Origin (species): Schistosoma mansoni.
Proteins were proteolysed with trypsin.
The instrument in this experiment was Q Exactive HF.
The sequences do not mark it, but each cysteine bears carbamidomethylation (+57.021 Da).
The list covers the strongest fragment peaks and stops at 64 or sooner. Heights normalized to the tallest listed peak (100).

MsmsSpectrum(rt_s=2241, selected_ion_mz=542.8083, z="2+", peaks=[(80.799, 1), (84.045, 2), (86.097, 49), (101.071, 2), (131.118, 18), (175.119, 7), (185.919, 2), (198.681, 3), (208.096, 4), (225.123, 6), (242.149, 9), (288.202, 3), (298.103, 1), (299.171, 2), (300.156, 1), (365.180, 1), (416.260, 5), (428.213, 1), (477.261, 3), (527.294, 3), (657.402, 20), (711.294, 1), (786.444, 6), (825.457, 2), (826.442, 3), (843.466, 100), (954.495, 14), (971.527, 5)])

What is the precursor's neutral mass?
It is 1083.602 Da, since (m/z − 1.00728) × 2 gives that value.

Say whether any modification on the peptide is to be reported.
The answer is no.

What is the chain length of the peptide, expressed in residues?
Length: 9 residues.

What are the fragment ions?
175.119: y1 +R
288.202: y2 +L
416.260: y3 +Q
657.402: y5 +LQ
786.444: y6 +E
843.466: y7 +G
971.527: y8 +Q
242.149: b2 +LQ
299.171: b3 +G
428.213: b4 +E
527.294: y4-NH3
825.457: y7-H2O
826.442: y7-NH3
954.495: y8-NH3
477.261: y8-H2O 2+
225.123: b2-NH3
300.156: internal GEL
84.045: imm(E-H2O)
86.097: imm(L/I)
101.071: imm(Q)

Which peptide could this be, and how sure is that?
LQGELQQLR
Confidence in the match: 99%

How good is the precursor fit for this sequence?
Expected m/z 542.8091; deviation -1.5 ppm.

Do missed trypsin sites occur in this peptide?
No site was missed.

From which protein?
Paramyosin (A0A3Q0KIP4), residues 1350 to 1358; number of other genes with the same peptide: 3.